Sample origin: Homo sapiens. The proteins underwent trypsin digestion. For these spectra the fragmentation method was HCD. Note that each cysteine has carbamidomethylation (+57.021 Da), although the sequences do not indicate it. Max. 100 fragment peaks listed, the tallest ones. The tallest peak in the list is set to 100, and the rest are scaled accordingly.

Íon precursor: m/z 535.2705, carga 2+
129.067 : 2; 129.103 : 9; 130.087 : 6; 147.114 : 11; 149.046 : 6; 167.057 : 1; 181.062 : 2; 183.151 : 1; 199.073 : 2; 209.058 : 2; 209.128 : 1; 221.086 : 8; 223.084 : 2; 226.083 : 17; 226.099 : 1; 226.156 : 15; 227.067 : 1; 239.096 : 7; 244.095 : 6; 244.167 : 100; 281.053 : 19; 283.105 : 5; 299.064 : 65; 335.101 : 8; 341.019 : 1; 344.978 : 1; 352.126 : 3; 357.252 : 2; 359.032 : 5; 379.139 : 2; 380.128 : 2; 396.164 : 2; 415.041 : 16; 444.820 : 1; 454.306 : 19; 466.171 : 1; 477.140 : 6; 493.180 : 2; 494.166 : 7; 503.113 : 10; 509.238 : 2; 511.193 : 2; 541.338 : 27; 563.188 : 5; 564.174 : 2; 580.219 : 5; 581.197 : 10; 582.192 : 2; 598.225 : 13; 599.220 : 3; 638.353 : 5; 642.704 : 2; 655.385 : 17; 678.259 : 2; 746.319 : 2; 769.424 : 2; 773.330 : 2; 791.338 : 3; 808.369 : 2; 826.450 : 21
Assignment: ENGNNSPLPK
Confidence in the match: almost certain, 99%
Formula: C44H72N14O17 | Precursor mass error: +6.0 ppm | Matched intensity: 56% | Bond coverage: 8 of 9 | From protein: Protein FAM117B (FAM117B, Q6P1L5) | Residues: 444-453 | Species: Homo sapiens
Ions assigned: y1 (147.114) | y2 (244.167) | y3 (357.252) | y4 (454.306) | y5 (541.338) | y6 (655.385) | y7 (769.424) | y8 (826.450) | b2 (244.095) | y1-H2O (129.103) | y1-NH3 (130.087) | y2-H2O (226.156) | y6-NH3 (638.353) | b2-H2O (226.083) | b2-NH3 (227.067) | b3-H2O (283.105) | b5-H2O (511.193) | b6-H2O (598.225) | b8-H2O (808.369)